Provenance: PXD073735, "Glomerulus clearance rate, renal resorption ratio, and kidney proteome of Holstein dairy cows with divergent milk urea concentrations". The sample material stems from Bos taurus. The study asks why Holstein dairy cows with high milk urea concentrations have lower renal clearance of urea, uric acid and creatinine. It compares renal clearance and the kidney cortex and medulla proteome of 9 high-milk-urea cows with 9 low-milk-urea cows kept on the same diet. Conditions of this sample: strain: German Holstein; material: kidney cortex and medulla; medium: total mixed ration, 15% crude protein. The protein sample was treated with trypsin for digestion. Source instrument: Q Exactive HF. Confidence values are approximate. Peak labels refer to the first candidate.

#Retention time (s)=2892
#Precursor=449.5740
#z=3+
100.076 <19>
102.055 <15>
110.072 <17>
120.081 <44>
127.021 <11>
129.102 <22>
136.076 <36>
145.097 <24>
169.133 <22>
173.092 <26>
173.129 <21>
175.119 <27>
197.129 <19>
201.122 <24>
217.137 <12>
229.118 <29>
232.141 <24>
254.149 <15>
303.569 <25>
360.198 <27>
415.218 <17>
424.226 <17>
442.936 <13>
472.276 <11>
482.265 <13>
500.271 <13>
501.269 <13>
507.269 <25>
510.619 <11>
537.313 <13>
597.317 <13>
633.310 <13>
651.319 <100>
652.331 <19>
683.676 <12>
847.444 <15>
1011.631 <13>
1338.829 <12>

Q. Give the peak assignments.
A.
175.119 → y(1) +R
232.141 → y(2) +G
360.198 → y(3) +Q
507.269 → y(4) +F
651.319 → y(6) +GS
847.444 → y(8) +PV
424.226 → y(8)++
173.092 → b(2) +AT
500.271 → b(5) +VEV
597.317 → b(6) +P
633.310 → y(6)-H2O
415.218 → y(8)-H2O++
254.149 → b(3)-H2O
482.265 → b(5)-H2O
145.097 → a(2)
472.276 → a(5)
169.133 → internal-VP-CO
173.129 → internal-TV-CO
197.129 → internal-VP
201.122 → internal-TV
229.118 → internal-VE
102.055 → imm(E)
120.081 → imm(F)

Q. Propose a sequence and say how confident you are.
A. {"ATVEVPVGSFQGR": "confident, 99%"}

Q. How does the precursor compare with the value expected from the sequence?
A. With a calculated m/z of 449.5736, the error comes to +0.9 ppm.

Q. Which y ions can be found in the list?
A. y1, y2, y3, y4, y6 and y8.

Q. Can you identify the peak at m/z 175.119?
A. Peak at m/z 175.119, assigned y(1): the last residue (R), charge 1+.

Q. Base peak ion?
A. Assignment for m/z 651.319: y(6), i.e. the last 6 residues (GSFQGR), charge 1+.